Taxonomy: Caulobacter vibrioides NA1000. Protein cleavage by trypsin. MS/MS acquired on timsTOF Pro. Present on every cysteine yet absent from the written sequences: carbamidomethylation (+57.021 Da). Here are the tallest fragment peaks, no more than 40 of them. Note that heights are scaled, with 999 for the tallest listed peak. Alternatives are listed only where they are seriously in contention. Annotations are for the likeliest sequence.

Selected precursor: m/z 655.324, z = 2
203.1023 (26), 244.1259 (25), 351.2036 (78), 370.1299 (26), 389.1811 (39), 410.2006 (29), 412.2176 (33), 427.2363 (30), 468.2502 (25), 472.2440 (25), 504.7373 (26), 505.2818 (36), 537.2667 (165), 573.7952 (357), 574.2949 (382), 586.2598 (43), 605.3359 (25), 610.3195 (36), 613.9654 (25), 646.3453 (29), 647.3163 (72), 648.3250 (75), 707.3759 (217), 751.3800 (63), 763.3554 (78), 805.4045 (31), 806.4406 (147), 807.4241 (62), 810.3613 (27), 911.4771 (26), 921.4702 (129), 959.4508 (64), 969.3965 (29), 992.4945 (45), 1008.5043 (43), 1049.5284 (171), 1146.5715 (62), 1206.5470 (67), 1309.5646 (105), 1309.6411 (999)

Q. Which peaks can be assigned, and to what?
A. [(351.2036, "y3 +FGK"), (537.2667, "y5 +GE"), (707.3759, "y7 +GI"), (806.4406, "y8 +V"), (921.4702, "y9 +D"), (992.4945, "y10 +A"), (1049.5284, "y11 +G"), (1146.5715, "y12 +P"), (573.7952, "y12++"), (389.1811, "b4"), (959.4508, "b10"), (1309.6411, "parent"), (574.2949, "y12++ iso1")]

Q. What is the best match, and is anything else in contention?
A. YPGADVGIGEFGK, secure